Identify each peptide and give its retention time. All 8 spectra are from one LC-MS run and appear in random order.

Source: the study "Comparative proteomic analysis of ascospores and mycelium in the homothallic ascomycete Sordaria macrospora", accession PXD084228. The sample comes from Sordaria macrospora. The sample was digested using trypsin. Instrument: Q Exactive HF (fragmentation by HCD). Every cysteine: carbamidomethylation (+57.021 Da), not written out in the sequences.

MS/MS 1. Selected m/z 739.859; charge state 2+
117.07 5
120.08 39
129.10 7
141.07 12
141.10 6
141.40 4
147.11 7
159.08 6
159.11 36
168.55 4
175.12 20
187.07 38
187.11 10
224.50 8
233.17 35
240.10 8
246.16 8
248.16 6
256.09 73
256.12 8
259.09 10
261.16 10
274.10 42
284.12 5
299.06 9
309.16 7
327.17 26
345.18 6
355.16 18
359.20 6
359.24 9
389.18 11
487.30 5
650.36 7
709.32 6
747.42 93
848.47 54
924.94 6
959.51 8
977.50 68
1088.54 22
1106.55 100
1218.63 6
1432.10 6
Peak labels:
175.12  y1
246.16  y2
359.24  y3
487.30  y4
650.36  y5
747.42  y6
848.47  y7
977.50  y8
1106.55  y9
187.07  b2
274.10  b3
959.51  y8-H2O
1088.54  y9-H2O
256.09  b3-H2O
355.16  b4-H2O
159.08  a2
159.11  int(SV-CO)
187.11  int(SV)
259.09  int(EE)
389.18  int(PYQ)
Leading candidate: ADSVEETPYQIAR
How sure: firm
Retention time: 28.9 min

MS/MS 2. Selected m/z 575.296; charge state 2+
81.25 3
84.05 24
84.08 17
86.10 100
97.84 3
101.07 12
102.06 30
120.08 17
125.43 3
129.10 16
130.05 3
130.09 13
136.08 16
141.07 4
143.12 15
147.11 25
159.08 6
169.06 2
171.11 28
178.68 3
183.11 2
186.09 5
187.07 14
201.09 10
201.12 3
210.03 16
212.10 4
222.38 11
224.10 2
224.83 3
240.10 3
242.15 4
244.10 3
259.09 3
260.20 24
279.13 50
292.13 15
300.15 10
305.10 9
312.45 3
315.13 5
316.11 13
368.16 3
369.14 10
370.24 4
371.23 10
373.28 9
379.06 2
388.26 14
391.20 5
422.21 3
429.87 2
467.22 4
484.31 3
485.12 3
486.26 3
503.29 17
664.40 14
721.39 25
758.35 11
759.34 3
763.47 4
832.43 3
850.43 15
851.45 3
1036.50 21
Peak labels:
147.11  y1
260.20  y2
388.26  y3
503.29  y4
721.39  y6
850.43  y7
1036.50  y9
171.11  b2
300.15  b3
129.10  y1-H2O
130.09  y1-NH3
370.24  y3-H2O
371.23  y3-NH3
486.26  y4-NH3
832.43  y7-H2O
143.12  a2
159.08  int(GE-CO)
169.06  int(GE-H2O)
187.07  int(GE)
242.15  int(QL)
244.10  int(DQ)
259.09  int(EE)
315.13  int(ADQ)
316.11  int(GEE)
84.05  imm(E-H2O)
84.08  imm(K-NH3)
86.10  imm(L/I)
101.07  imm(Q)
102.06  imm(E)
120.08  imm(F)
Leading candidate: LGEEFADQLK
How sure: firm
Retention time: 35.6 min

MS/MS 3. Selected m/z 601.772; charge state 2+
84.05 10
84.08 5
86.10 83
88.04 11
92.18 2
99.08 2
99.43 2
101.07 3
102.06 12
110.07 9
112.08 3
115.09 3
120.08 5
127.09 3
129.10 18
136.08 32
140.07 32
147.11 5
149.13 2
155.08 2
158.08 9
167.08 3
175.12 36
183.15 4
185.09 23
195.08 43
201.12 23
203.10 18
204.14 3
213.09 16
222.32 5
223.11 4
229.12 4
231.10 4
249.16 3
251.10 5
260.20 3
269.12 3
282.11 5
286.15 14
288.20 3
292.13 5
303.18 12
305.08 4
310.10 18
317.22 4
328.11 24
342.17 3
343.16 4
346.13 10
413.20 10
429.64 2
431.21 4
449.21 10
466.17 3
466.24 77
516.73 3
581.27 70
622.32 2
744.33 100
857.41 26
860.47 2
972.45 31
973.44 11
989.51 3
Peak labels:
175.12  y1
303.18  y2
466.24  y3
581.27  y4
744.33  y5
857.41  y6
972.45  y7
231.10  b2
346.13  b3
286.15  y2-NH3
449.21  y3-NH3
213.09  b2-H2O
328.11  b3-H2O
102.06  a1
203.10  a2
201.12  int(DL-CO)
229.12  int(DL)
292.13  int(YQ)
84.05  imm(E-H2O)
86.10  imm(L/I)
88.04  imm(D)
101.07  imm(Q)
136.08  imm(Y)
Leading candidate: ETDLYDYQR
How sure: firm
Retention time: 23.9 min

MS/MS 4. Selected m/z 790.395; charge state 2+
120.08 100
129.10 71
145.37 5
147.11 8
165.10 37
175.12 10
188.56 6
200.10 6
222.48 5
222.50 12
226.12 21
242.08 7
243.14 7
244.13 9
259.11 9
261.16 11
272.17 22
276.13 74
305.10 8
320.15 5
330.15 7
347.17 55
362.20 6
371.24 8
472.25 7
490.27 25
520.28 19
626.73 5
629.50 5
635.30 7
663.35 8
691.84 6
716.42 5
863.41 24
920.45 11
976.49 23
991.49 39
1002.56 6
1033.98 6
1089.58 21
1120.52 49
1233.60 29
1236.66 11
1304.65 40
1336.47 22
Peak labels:
175.12  y1
272.17  y2
371.24  y3
663.35  y5
920.45  y8
991.49  y9
1120.52  y10
1304.65  y12
276.13  b2
347.17  b3
259.11  b2-NH3
330.15  b3-NH3
200.10  int(QA)
243.14  int(LE)
120.08  imm(F)
Leading candidate: FQALEAEGAYEVPR
How sure: firm
Likely co-fragmented peptide: VDKFLIDLDGTTNK, 2+, precursor 789.93. Ions: y1 147.11, y2 261.16, y3 362.20, b4 490.27, y5 520.28, y6 635.30, y8 863.41, y9 976.49, y10 1089.58
Retention time: 41.1 min

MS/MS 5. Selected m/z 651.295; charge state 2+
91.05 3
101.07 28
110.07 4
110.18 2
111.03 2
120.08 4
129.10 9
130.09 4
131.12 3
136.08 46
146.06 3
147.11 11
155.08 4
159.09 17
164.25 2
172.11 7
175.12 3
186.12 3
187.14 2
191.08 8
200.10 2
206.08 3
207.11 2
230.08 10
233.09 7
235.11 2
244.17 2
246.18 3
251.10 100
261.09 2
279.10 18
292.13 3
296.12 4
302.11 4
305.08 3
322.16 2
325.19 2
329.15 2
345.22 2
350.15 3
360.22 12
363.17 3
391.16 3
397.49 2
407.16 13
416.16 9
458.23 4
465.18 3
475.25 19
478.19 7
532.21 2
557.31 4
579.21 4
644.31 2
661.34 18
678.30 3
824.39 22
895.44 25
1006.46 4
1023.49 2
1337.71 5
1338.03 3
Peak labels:
147.11  y1
246.18  y2
360.22  y3
475.25  y4
661.34  y5
824.39  y6
895.44  y7
1023.49  y8
279.10  b2
407.16  b3
478.19  b4
129.10  y1-H2O
130.09  y1-NH3
458.23  y4-NH3
644.31  y5-NH3
1006.46  y8-NH3
261.09  b2-H2O
251.10  a2
172.11  int(QA-CO)
200.10  int(QA)
207.11  int(AY-CO)
230.08  int(DN)
235.11  int(AY)
292.13  int(YQ)
302.11  int(WD)
322.16  int(YW-CO)
350.15  int(YW)
363.17  int(YQA)
416.16  int(WDN)
465.18  int(YWD)
579.21  int(YWDN)
101.07  imm(Q)
136.08  imm(Y)
159.09  imm(W)
Leading candidate: DYQAYWDNVK
How sure: firm
Retention time: 41.0 min

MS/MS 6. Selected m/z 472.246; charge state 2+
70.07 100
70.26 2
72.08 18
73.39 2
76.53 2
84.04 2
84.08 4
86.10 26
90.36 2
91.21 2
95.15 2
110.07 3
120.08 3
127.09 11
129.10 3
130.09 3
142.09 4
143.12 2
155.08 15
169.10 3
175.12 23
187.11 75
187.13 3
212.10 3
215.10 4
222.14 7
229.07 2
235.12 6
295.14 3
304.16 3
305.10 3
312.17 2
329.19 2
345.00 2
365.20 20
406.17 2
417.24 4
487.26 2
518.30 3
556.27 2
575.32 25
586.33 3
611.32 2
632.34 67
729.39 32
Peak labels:
175.12  y1
304.16  y2
417.24  y3
518.30  y4
575.32  y5
632.34  y6
729.39  y7
365.20  y7(2+)
215.10  b2
187.11  a2
127.09  int(PG-CO)
155.08  int(PG)
212.10  int(PGG)
70.07  imm(P)
72.08  imm(V)
84.04  imm(E-H2O)
86.10  imm(L/I)
Leading candidate: DVPGGTIER
How sure: firm
Retention time: 17.6 min

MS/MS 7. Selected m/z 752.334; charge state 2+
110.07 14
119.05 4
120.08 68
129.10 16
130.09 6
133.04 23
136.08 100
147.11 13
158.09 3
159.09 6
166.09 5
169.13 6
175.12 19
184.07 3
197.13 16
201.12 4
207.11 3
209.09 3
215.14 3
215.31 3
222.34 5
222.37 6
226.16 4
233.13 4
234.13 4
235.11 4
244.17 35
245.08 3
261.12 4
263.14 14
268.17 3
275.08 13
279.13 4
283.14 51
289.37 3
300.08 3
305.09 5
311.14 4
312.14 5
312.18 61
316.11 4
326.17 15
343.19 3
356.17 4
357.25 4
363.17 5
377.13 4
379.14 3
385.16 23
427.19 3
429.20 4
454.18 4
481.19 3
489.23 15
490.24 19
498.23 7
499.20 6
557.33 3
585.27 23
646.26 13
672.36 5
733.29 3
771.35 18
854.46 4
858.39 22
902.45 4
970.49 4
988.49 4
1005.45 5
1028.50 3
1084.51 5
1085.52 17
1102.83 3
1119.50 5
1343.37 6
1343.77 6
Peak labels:
175.12  y1
312.18  y2
585.27  y5
771.35  y6
858.39  y7
1005.45  y8
1119.50  y9
385.16  b3
499.20  b4
646.26  b5
733.29  b6
158.09  y1-NH3
207.11  b2-H2O
481.19  b4-H2O
197.13  a2
110.07  imm(H)
120.08  imm(F)
133.04  imm(C(cam))
159.09  imm(W)
Leading candidate: (-17.03)-QICNFSWSADHR
How sure: good
Retention time: 47.6 min

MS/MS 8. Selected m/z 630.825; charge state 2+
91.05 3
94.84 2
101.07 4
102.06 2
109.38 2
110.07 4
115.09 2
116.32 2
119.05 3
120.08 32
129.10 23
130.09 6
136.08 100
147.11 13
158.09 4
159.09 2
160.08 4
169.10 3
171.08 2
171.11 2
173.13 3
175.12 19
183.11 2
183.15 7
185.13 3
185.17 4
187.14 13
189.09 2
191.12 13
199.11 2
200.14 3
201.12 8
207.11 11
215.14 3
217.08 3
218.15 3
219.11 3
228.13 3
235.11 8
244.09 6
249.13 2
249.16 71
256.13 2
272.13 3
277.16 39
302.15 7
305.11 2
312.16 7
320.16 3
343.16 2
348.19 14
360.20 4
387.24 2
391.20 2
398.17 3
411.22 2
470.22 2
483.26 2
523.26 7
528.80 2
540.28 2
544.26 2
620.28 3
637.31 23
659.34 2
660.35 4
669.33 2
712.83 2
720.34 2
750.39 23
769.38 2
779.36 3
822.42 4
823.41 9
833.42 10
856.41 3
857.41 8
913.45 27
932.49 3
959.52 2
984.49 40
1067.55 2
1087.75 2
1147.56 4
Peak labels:
175.12  y1
360.20  y3
523.26  y4
637.31  y5
750.39  y6
913.45  y7
984.49  y8
1147.56  y9
277.16  b2
348.19  b3
158.09  y1-NH3
272.13  y2-NH3
620.28  y5-NH3
249.16  a2
200.14  int(IN-CO)
207.11  int(YA-CO)
228.13  int(IN)
235.11  int(YA)
391.20  int(YIN)
398.17  int(YAY)
136.08  imm(Y)
Leading candidate: LYAYINYANR
How sure: firm
Retention time: 33.7 min